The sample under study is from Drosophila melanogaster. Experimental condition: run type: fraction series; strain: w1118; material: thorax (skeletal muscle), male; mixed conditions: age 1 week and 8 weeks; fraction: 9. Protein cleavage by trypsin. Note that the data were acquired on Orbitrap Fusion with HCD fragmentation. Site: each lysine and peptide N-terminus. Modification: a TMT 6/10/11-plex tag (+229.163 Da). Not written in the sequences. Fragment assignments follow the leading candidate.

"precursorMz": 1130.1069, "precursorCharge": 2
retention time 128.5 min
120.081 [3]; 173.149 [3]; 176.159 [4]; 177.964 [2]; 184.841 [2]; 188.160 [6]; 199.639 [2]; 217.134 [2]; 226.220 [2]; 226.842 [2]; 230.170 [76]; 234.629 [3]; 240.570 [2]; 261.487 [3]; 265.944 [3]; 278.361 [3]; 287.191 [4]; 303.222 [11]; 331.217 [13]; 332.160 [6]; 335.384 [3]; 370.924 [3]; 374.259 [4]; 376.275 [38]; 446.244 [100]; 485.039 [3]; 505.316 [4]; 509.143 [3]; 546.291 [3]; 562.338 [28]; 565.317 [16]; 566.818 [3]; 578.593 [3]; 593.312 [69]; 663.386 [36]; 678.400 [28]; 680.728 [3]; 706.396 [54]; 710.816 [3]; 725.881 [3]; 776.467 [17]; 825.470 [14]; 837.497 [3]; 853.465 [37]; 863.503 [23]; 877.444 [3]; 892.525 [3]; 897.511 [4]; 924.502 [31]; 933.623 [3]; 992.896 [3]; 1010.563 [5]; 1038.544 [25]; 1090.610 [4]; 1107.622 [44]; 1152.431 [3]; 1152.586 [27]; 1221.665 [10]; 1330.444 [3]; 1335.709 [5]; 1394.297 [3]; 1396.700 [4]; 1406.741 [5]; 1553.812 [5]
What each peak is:
120.081,imm(F)
230.170,tag ion
303.222,a1
331.217,b1
332.160,internal PFS
376.275,y1
446.244,b2
505.316,y2
546.291,internal PFSLT
562.338,y3
565.317,a3
593.312,b3
663.386,y4
678.400,a4
706.396,b4
776.467,y5
825.470,a5
853.465,b5
863.503,y6
924.502,b6
1010.563,y7
1038.544,b7
1107.622,y8
1152.586,b8
1221.665,y9
1335.709,y10
1396.700,b10
1406.741,y11
1553.812,y12
Rank 1: TDFIFANNPFSLTGEK, probability 0.99
Mods: only the fixed ones
Formula: C99[13C]8H161N21[15N]2O30
Calculated monoisotopic mass: 2258.1989 Da
Matched intensity: 87%
Bonds covered: 15 of 15
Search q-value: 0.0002
Protein's organism: Drosophila melanogaster
Neutral mass: 2258.199 Da
Order not fixed by the main ion series: none